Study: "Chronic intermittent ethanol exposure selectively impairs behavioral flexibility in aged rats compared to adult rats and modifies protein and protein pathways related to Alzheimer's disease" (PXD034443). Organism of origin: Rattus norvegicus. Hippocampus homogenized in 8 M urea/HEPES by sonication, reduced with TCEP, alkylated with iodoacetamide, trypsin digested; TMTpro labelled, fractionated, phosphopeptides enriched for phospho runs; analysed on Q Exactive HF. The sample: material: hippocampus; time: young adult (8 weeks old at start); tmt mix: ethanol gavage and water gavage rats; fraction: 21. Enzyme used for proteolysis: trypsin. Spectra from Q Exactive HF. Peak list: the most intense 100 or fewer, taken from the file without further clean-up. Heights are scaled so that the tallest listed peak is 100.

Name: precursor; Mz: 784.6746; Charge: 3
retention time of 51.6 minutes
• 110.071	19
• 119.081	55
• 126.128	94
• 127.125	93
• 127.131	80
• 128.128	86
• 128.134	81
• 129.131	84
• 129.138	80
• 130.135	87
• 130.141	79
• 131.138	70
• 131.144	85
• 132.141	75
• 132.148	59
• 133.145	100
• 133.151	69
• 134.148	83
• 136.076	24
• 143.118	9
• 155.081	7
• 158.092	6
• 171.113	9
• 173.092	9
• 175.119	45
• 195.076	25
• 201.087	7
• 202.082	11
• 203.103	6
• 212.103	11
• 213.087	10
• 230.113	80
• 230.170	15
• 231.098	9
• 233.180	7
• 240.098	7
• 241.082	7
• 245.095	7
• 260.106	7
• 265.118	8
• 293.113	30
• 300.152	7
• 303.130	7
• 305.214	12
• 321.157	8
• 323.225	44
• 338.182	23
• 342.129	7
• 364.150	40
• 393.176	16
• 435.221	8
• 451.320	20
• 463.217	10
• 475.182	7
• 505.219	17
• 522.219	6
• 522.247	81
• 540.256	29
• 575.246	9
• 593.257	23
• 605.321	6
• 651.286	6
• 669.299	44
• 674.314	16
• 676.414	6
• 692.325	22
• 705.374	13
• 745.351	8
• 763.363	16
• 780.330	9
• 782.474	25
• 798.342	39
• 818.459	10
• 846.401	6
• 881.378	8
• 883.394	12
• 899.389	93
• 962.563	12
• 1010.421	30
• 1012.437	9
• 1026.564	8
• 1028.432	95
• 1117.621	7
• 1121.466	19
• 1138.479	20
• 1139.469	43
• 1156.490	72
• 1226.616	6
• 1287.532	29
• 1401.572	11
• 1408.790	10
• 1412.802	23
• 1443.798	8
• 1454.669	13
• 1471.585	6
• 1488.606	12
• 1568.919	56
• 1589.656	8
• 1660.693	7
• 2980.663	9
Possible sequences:
1. TQYEAVATSNMQETEEW[Oxidation]YR: 99%
Mods: oxidation on W17 | Elemental formula: C100H146N26O38S | Theoretical neutral mass: 2351.0012 Da | Error: +0.3 ppm | Matched intensity: 83% | Bonds covered: 17 of 18 | From protein: Glial fibrillary acidic protein (Gfap, P47819) | Location: 238-256 | Measured neutral mass: 2351.002 Da
Peaks accounted for:
tag reporter	126.128
tag reporter	127.125
tag reporter	127.131
tag reporter	128.128
tag reporter	128.134
tag reporter	129.131
tag reporter	129.138
tag reporter	130.135
tag reporter	130.141
tag reporter	131.138
tag reporter	131.144
tag reporter	132.141
tag reporter	132.148
tag reporter	133.145
tag reporter	133.151
tag reporter	134.148
imm Y	136.076
internal-AV-CO	143.118
internal-AT-H2O	155.081
y1-NH3	158.092
internal-AV	171.113
internal-AT	173.092
y1	175.119
internal-EA	201.087
internal-SN	202.082
internal-ET-CO	203.103
b2-H2O	212.103
b2-NH3	213.087
b2	230.113
internal-ET	231.098
internal-MQ	260.106
internal-YE-CO	265.118
internal-YE	293.113
internal-TSN	303.130
y2-NH3	321.157
y2	338.182
internal-YEA	364.150
b3	393.176
internal-YEAV	463.217
b4	522.219
y3-H2O	522.247
y3	540.256
b5-H2O	575.246
b5	593.257
y4-H2O	651.286
y4	669.299
b6-H2O	674.314
b6	692.325
b7-H2O	745.351
b7	763.363
y5-H2O	780.330
y5	798.342
b8-H2O	846.401
y6-H2O	881.378
y6	899.389
y7-H2O	1010.421
y7	1028.432
y8-H2O	1138.479
y8-NH3	1139.469
y8	1156.490
y9	1287.532
y10	1401.572
y11-NH3	1471.585
y11	1488.606
y12	1589.656
y13	1660.693